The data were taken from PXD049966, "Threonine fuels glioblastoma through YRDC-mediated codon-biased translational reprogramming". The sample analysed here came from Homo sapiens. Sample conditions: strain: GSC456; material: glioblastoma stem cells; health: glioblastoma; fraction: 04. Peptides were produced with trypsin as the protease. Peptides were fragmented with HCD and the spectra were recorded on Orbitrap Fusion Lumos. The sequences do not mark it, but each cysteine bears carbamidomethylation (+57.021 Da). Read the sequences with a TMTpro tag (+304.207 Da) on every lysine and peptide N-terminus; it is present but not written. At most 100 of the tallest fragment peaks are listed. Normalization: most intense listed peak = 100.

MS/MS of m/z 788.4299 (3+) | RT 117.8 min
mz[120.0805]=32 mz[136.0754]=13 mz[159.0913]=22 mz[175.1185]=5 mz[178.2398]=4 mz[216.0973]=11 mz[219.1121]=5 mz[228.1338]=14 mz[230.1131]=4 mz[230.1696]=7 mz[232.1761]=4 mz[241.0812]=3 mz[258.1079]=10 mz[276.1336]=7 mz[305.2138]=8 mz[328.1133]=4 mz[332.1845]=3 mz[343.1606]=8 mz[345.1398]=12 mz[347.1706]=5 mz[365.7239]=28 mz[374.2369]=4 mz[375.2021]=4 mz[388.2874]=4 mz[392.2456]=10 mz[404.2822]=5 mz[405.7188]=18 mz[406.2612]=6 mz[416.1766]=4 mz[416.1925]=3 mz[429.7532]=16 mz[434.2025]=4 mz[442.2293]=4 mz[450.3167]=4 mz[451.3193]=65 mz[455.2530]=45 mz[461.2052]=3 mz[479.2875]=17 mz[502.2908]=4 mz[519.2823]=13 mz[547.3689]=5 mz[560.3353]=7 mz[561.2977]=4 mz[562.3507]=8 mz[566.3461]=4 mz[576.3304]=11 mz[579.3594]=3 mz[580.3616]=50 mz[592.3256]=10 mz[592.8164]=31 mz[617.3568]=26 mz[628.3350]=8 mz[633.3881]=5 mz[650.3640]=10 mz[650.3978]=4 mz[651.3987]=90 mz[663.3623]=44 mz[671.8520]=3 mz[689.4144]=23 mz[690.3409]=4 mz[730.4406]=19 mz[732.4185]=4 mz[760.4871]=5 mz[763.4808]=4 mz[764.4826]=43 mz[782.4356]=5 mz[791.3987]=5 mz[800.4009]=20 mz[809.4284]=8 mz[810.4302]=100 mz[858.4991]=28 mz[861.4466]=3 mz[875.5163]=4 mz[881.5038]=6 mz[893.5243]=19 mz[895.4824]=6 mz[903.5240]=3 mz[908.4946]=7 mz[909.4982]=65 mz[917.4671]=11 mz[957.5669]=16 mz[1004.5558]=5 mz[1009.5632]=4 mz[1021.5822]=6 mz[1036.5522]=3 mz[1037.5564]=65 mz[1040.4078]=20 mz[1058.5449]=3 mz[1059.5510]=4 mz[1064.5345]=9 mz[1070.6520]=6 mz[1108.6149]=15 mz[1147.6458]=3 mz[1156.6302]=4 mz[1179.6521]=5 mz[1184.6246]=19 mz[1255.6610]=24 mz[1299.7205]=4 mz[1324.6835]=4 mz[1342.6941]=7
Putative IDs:
#1 TGEAFVQFASQEIAEK (65%)
#2 TGEAFVQFASQELAEK (30%)
Mass alone cannot separate the I and L versions.
Precursor neutral mass: 2362.268 Da
Fragment matches (best match):
m/z 451.32: y1
m/z 580.36: y2
m/z 651.40: y3
m/z 764.48: y4
m/z 893.52: y5
m/z 1021.58: y6
m/z 1108.61: y7
m/z 1179.65: y8
m/z 406.26: b1
m/z 592.33: b3
m/z 663.36: b4
m/z 810.43: b5
m/z 909.50: b6
m/z 1037.56: b7
m/z 1184.62: b8
m/z 1255.66: b9
m/z 1342.69: b10
m/z 562.35: y2-H2O
m/z 633.39: y3-H2O
m/z 875.52: y5-H2O
m/z 1004.56: y6-NH3
m/z 502.29: y6-H2O++
m/z 1324.68: b10-H2O
m/z 782.44: a5
m/z 881.50: a6
m/z 1009.56: a7
m/z 1156.63: a8
m/z 216.10: int(SQ)
m/z 219.11: int(AF)
m/z 228.13: int(VQ)
m/z 230.11: int(QE-CO)
m/z 258.11: int(QE)
m/z 276.13: int(QF)
m/z 345.14: int(SQE)
m/z 347.17: int(QFA)
m/z 375.20: int(FVQ)
m/z 416.18: int(ASQE)
m/z 434.20: int(QFAS)
m/z 442.23: int(QEIA)
m/z 120.08: immonium F
m/z 305.21: cleaved tag